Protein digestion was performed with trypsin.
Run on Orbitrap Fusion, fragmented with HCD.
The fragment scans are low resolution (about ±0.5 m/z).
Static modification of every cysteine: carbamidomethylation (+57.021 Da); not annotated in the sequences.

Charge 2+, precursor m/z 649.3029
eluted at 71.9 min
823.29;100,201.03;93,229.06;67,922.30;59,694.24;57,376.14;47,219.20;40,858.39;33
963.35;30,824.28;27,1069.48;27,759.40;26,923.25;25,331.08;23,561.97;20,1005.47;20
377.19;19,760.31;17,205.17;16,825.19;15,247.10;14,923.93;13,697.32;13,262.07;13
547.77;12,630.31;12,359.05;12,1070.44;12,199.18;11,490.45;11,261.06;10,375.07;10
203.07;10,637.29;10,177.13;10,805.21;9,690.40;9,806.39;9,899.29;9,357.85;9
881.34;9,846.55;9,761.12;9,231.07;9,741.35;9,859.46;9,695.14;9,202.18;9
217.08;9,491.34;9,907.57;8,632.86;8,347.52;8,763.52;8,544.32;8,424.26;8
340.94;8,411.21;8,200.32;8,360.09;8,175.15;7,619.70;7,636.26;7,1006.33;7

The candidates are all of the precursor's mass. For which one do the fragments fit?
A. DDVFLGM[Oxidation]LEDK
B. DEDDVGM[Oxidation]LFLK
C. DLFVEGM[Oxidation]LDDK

C

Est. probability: 99%
Peak identities:
a2	201.03
b2	229.06
y2	262.07
b3	376.14
y5	637.29
y6	694.24
y6 13C	695.14
y7	823.29
y7 13C	824.28
y8	922.30
y8 13C	923.25
y9	1069.48
y9 13C	1070.44